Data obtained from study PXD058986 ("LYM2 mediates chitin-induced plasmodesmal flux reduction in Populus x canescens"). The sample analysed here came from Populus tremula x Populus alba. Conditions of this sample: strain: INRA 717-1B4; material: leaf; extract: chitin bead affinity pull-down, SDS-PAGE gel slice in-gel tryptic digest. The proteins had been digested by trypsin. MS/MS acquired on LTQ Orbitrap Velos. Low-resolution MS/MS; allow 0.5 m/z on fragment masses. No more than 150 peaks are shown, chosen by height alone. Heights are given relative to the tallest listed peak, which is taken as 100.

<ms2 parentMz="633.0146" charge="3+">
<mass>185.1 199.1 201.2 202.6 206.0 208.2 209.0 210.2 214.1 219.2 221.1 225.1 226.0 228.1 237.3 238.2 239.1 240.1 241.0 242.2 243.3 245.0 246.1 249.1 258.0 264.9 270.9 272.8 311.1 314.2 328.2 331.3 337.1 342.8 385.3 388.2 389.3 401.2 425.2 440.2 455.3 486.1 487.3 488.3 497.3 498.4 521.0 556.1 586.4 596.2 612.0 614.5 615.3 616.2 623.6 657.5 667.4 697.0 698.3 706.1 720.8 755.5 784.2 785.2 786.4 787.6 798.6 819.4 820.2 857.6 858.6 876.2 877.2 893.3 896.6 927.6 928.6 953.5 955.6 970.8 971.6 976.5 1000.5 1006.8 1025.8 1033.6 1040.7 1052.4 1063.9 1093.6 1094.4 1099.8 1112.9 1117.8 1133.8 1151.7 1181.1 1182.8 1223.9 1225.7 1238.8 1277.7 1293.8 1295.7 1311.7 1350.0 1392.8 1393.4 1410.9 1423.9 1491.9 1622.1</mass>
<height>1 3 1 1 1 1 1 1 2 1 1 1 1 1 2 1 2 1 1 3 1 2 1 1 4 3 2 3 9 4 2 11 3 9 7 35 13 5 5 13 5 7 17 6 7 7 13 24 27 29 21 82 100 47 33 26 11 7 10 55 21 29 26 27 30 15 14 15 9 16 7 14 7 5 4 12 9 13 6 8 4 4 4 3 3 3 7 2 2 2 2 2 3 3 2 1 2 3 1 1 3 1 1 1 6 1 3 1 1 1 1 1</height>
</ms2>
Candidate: EAQEGVAIEIAEAVVGALK, near certain
Formula: C83H141N21O29
Theoretical neutral mass: 1896.0204 Da
Precursor mass error: +0.8 ppm
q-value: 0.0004
Neutral mass: 1896.022 Da
Order not shown by the fragments: E1-Q3, G5-V6, A7-I8
Ion assignments: 242.2 y2-H2O, 311.1 b3-H2O, 314.2 y3-NH3, 331.3 y3, 388.2 y4, 389.3 y4 13C, 440.2 b4-H2O, 455.3 b9-H2O^2+, 486.1 y10^2+, 487.3 y5, 488.3 y5 13C, 497.3 b5-H2O, 521.0 b10^2+, 556.1 b11^2+, 586.4 y6, 596.2 b6-H2O, 612.0 b12-H2O^2+, 614.5 b6, 657.5 y7, 667.4 b7-H2O, 697.0 b14-H2O^2+, 706.1 b14^2+, 720.8 y15^2+, 755.5 b15^2+, 784.2 b16^2+, 785.2 y16^2+, 786.4 y8, 798.6 b8, 819.4 b17^2+, 857.6 y9, 858.6 y9 13C, 876.2 b18^2+, 927.6 b9, 953.5 y10-NH3, 970.8 y10, 971.6 y10 13C, 1040.7 b10, 1099.8 y11, 1311.7 b13, 1392.8 b14-H2O